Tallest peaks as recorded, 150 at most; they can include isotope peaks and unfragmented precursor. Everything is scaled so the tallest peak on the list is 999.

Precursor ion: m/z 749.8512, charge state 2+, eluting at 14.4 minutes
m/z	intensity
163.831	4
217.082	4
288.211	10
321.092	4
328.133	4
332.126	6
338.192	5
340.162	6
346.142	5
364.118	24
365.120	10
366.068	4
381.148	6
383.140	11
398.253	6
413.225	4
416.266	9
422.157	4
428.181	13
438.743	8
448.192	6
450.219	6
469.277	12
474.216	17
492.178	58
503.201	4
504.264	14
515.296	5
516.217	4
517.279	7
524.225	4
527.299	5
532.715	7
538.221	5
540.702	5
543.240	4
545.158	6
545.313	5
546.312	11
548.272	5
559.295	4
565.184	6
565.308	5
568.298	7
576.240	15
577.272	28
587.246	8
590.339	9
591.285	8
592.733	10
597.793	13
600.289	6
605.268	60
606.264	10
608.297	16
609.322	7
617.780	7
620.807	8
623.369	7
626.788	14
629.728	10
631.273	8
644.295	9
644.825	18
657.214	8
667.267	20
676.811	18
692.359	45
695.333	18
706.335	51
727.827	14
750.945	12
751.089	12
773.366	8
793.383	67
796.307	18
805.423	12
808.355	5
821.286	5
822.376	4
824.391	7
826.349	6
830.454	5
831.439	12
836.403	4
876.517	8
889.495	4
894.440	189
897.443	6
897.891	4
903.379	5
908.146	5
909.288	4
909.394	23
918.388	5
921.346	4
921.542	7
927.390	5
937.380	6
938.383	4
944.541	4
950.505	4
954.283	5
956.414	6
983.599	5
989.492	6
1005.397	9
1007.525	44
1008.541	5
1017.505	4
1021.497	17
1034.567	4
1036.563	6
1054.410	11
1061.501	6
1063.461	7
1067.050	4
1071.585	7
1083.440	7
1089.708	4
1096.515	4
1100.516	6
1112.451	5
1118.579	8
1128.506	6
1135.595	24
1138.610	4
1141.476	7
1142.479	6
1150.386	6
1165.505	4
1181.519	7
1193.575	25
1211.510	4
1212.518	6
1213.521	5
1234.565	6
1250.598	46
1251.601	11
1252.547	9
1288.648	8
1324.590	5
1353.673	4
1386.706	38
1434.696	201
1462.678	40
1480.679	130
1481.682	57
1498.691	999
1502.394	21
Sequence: M[Oxidation]TDQITTM[Oxidation]EGAIR
Estimated confidence: probable, 90%
Modified residues: oxidation on M1 and oxidation on M8 | Error: +5.0 ppm | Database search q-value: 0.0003 | Protein match: Uncharacterized protein (L914_05312, W2JF38) | Precursor neutral mass: 1497.688 Da
Annotated peaks:
m/z 364.118: b3
m/z 365.120: b3 M+1
m/z 398.253: y4-H2O
m/z 416.266: y4
m/z 428.181: b4-CH4SO
m/z 492.178: b4
m/z 504.264: y9++
m/z 527.299: y5-H2O
m/z 545.313: y5
m/z 559.295: y10-H2O++
m/z 568.298: y10++
m/z 577.272: a5
m/z 587.246: b5-H2O
m/z 605.268: b5
m/z 793.383: y7
m/z 894.440: y8
m/z 937.380: b8-NH3
m/z 938.383: b8-NH3 M+1
m/z 1007.525: y9
m/z 1071.585: y10-CH4SO
m/z 1083.440: b9
m/z 1135.595: y10
m/z 1211.510: b11
m/z 1212.518: b11 M+1
m/z 1213.521: b11 M+2
m/z 1250.598: y11
m/z 1251.601: y11 M+1
m/z 1324.590: b12
m/z 1498.691: precursor

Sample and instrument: The biological material was derived from Phytophthora nicotianae. The sample: material: zoospore flagella membrane fraction; time: zoospore stage; medium: V8 liquid medium, then 2% water agar for 7 days, zoospores released in water; extract: membrane-enriched (Mem-PER), SDS-PAGE gel band in-gel tryptic digest. Digestion of the proteins employed trypsin. The peptides were measured on timsTOF Pro.